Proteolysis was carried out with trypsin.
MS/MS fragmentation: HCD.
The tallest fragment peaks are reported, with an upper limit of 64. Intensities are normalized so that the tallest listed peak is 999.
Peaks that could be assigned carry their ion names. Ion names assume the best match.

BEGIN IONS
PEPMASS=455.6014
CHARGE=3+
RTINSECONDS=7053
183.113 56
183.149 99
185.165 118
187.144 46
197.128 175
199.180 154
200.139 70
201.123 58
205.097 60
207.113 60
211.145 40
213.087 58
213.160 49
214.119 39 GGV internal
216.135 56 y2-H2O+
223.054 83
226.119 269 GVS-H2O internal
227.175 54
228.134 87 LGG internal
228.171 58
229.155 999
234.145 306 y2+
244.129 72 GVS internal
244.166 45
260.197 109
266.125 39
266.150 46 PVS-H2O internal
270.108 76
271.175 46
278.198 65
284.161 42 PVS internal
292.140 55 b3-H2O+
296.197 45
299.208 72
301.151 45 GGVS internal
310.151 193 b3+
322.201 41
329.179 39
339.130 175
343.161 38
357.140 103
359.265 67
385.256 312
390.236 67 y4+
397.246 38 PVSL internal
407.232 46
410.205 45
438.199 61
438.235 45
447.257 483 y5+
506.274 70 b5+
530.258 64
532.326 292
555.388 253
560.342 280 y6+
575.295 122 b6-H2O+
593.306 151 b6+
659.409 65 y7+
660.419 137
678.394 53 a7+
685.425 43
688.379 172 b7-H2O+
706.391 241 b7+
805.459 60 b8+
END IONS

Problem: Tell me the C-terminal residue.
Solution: Lysine, i.e. K.

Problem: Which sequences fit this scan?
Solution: ATHPVSLVLGGVSK (0.99)

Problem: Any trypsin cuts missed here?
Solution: None were missed.

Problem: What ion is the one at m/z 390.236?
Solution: m/z: 390.236 | Ion: y4+ | Description: the last 4 residues (GVSK), charge 1+

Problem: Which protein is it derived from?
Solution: Hydrogenase/sulfur reductase, alpha subunit (hydA, Q8KB95), residues 157 to 170.

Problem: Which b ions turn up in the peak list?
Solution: b3, b5, b6, b7 and b8.